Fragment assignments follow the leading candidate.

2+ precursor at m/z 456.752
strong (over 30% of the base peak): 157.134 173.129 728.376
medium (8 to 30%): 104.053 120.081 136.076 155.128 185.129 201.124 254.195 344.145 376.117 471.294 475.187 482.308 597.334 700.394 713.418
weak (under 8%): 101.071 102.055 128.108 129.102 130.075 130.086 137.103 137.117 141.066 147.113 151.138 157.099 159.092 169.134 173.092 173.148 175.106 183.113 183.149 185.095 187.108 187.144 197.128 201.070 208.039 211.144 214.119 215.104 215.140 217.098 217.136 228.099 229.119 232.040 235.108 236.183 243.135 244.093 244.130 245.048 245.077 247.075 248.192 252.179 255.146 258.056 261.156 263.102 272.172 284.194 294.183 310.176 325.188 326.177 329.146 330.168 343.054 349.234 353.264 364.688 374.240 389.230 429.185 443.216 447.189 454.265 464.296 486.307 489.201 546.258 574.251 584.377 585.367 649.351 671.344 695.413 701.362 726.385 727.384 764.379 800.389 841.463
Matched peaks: 155.128: y1 +K(+8.01); 254.195: y2 +V; 353.264: y3 +V; 482.308: y4 +E; 597.334: y5 +D; 728.376: y6 +M; 364.688: y6^2; 841.463: y7 +L; 185.129: b2 +AL; 137.117: y1-H2O; 236.183: y2-H2O; 464.296: y4-H2O; 157.134: a2; 201.124: EV-CO internal; 229.119: EV internal; 245.077: DE internal; 247.075: MD internal; 344.145: DEV internal; 376.117: MDE internal; 443.216: DEVV internal; 475.187: MDEV internal; 489.201: LMDE internal; 102.055: imm. E; 104.053: imm. M
Top candidate: ALMDEVVK(+8.01)
Confidence: confident
Not ruled out: none found
PTMs: a heavy SILAC label on K8
Bonds covered: 7 of 7
Taxon: Homo sapiens

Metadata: This sample is of Homo sapiens origin. Sample conditions: strain: HAP1; material: cells; dose: 5 µM; time: 4 hours; extract: diGly (ubiquitin remnant) peptide enrichment. Protease for the digest: trypsin. Spectra were recorded on Q Exactive Plus using HCD fragmentation.